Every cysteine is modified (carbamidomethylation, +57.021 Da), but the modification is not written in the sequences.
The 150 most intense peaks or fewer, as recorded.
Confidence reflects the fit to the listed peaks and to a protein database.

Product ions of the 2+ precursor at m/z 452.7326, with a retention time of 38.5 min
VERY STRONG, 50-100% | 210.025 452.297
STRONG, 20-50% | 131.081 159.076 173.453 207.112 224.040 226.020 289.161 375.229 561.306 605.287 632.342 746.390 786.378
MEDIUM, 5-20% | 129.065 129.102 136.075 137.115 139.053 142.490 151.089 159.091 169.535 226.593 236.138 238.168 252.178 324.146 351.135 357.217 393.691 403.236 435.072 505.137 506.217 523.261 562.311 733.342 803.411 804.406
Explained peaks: 238.168 is y2 | 375.229 is y3 | 561.306 is y4 | 632.342 is y5 | 746.390 is y6 | 803.411 is y7 | 159.076 is b2 | 357.217 is y3-H2O | 786.378 is y7-NH3 | 393.691 is y7-NH3++ | 131.081 is a2 | 159.091 is imm(W) | 562.311 is y4 13C
Interpretation: TGNAWHSK(+4.03) [99%]
Chemical formula: C39H53[2H]4N13O12
Theoretical neutral mass: 903.4501 Da
Share of listed intensity explained: 31%
Bonds covered: 6 of 7
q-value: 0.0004
From protein: Poly [ADP-ribose] polymerase 1 (PARP1, P09874)
Protein positions: 622-629
Observed mass: 903.451 Da
Stretches of unproven order: S7-K8

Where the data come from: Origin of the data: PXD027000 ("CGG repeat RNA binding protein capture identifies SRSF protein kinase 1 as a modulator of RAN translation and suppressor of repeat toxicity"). Sample species: Homo sapiens. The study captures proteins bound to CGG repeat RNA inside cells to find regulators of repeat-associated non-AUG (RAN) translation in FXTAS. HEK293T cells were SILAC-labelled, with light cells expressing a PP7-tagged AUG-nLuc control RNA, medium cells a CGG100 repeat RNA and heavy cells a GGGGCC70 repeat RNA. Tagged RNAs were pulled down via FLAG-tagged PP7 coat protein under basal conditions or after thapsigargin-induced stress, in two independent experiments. Recorded for this sample: strain: HEK293T; material: cells; extract: FLAG pull-down of PP7-tagged RNA. Digest: trypsin. The fragmentation method was HCD, and the measurements were made on Orbitrap Fusion.